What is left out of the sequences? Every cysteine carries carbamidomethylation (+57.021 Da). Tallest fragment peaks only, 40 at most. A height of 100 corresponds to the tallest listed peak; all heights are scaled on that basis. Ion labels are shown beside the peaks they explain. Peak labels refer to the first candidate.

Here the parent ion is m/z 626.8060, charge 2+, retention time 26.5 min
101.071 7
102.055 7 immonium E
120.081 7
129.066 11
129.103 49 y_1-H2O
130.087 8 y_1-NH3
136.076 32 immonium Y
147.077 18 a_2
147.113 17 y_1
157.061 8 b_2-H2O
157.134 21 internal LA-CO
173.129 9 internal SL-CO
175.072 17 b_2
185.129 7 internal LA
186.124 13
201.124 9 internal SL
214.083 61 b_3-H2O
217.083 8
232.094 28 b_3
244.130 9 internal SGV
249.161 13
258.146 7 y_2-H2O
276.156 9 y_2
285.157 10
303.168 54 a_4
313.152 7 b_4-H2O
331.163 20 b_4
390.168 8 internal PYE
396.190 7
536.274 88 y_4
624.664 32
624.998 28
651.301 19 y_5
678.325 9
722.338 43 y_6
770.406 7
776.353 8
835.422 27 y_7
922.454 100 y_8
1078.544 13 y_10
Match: SSGVSLADPYEK (confidence 0.99)
Modifications: none | Intensity explained: 81% | Cleavages seen: 9 of 11

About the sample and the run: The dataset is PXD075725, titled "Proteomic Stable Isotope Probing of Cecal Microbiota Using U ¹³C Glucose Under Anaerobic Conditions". Experimental condition: organism: mouse cecal microbiota; treatment: 100% U-13C glucose labelling; medium: deoxygenated M9 medium with 0.3 g/L sodium thioglycolate; setting: anaerobic incubation. Proteolytic enzyme: trypsin. Instrument = Orbitrap Fusion Lumos; fragmentation = HCD.